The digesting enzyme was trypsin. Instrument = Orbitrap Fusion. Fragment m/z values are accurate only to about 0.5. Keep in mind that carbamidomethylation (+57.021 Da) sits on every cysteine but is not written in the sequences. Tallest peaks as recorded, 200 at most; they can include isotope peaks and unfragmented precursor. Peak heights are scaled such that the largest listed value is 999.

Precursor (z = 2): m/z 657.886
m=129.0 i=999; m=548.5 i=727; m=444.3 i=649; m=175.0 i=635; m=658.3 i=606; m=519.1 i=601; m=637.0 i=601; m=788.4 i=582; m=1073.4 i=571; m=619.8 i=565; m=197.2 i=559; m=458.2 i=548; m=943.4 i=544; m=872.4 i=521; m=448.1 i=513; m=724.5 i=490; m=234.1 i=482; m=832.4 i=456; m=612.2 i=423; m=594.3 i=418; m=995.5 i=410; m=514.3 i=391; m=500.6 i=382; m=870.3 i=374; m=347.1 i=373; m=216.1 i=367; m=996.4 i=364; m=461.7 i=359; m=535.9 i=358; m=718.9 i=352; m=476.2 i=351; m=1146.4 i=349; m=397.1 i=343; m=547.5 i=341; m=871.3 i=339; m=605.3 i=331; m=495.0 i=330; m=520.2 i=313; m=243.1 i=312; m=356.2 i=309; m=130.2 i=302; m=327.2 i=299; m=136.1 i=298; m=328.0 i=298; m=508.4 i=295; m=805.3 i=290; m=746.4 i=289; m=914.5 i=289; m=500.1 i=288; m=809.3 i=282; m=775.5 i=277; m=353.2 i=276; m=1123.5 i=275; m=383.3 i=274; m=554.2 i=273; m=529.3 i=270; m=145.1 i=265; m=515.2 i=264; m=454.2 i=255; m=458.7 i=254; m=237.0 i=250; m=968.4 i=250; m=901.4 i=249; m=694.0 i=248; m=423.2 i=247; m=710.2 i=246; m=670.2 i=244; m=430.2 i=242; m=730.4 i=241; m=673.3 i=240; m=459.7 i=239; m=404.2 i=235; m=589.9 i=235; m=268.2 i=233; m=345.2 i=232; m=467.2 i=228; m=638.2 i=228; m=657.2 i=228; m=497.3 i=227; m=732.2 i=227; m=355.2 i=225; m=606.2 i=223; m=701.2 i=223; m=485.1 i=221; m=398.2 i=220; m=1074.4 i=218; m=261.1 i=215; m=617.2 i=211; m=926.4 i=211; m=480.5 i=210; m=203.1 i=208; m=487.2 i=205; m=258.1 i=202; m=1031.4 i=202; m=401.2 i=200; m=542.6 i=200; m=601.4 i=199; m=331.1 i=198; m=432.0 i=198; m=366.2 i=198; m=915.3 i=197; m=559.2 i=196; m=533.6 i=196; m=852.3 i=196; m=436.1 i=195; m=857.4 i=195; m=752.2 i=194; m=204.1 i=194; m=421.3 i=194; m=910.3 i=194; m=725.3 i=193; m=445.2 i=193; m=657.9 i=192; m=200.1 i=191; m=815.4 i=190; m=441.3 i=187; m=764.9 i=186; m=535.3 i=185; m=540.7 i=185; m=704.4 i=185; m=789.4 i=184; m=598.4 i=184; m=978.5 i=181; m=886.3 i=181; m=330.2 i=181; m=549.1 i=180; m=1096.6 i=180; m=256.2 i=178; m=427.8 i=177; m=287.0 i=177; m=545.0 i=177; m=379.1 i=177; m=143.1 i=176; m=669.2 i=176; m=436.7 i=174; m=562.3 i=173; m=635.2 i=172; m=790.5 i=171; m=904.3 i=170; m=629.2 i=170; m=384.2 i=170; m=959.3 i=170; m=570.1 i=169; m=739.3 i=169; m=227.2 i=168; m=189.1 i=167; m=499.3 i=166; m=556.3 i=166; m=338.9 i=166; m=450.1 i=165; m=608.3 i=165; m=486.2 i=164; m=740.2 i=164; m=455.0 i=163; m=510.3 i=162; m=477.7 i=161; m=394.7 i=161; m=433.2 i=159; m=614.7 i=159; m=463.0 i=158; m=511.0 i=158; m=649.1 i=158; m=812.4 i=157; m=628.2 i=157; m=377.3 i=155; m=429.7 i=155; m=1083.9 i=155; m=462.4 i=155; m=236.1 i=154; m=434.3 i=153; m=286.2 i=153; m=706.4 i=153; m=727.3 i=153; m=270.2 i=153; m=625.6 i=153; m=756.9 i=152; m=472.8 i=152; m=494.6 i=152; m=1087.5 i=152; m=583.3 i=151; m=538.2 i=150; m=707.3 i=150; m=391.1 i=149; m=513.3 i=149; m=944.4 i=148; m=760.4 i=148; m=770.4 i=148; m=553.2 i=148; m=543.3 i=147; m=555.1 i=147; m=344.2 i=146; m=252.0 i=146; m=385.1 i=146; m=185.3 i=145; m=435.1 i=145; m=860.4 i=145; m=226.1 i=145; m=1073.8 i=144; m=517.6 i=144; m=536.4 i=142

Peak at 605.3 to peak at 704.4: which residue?
They sit 99.1 apart, and that matches valine (V) (residue mass 99.1).

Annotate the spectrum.
ion	m/z
y2	234.1
y3	347.1
y4	476.2
y5	605.3
y6	704.4
y7	775.5
y8	832.4
y10	1073.4
b3	355.2
b9	968.4
y1-H2O	129.0
a3	327.2

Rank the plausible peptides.
KIIQGAVEELSK (0.99)

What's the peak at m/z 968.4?
At m/z 968.4: b9, corresponding to the first 9 residues (KIIQGAVEE), charge 1+.

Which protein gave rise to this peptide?
ATPase, BadF/BadG/BcrA/BcrD type (Tery_2501, Q111W6), residues 237 to 248.

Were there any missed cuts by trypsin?
1 found, after K1.

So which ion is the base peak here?
The ion at m/z 129.0 is y1-H2O, corresponding to the last residue (K), charge 1+ after loss of water.